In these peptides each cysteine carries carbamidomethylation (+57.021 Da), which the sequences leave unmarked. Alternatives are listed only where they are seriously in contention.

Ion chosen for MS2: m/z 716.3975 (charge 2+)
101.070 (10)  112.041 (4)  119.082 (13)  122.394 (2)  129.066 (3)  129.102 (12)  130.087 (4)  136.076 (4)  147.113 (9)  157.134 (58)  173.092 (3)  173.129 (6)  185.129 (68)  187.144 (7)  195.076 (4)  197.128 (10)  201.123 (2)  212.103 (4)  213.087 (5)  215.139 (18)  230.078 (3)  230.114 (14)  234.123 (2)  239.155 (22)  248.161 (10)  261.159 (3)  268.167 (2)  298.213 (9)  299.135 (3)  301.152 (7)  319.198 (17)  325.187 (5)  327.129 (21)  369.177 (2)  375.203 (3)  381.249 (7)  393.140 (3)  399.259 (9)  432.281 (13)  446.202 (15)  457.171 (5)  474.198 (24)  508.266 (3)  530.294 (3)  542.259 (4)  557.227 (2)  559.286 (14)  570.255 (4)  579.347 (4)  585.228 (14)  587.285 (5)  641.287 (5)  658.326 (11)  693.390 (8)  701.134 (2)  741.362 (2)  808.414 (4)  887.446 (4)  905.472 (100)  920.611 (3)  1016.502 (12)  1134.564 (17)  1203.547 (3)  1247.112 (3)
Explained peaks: {"905.472": "y8", "185.129": "b2", "157.134": "a2", "474.198": "int(PDNF)", "327.129": "int(PDN)", "215.139": "int(IT)", "1134.564": "y10", "319.198": "y3", "230.114": "int(TQ)", "559.286": "y10-NH3²⁺", "432.281": "y4", "129.102": "y1-H2O", "1016.502": "y9-NH3", "248.161": "y2", "101.070": "imm. Q", "197.128": "int(IT-H2O)", "399.259": "b4", "147.113": "y1", "298.213": "b3", "693.390": "y6", "381.249": "b4-H2O", "187.144": "int(IT-CO)", "587.285": "int(PDNFL)", "213.087": "int(PD)", "579.347": "y5", "212.103": "int(TQ-H2O)", "887.446": "y8-H2O", "808.414": "y7", "130.087": "y1-NH3", "173.092": "int(AT)", "375.203": "int(NFL)", "508.266": "y9-H2O²⁺", "230.078": "int(DN)", "261.159": "int(FL)"}
Peptide call: ALITQPDNFLATK
Match confidence: high
PTMs: none | Calculated monoisotopic mass: 1430.7769 Da | Error: +2.5 ppm | Bond coverage: 11 of 12 | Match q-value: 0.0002 | Protein: TPR protein (TPE_2785, S5ZRD0) | Order not shown by the fragments: A1-L2

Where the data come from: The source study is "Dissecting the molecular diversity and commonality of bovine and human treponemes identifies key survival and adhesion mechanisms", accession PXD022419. The sample: organism: Treponema pedis; material: cell pellet. Digest: trypsin. Instrument used: Q Exactive.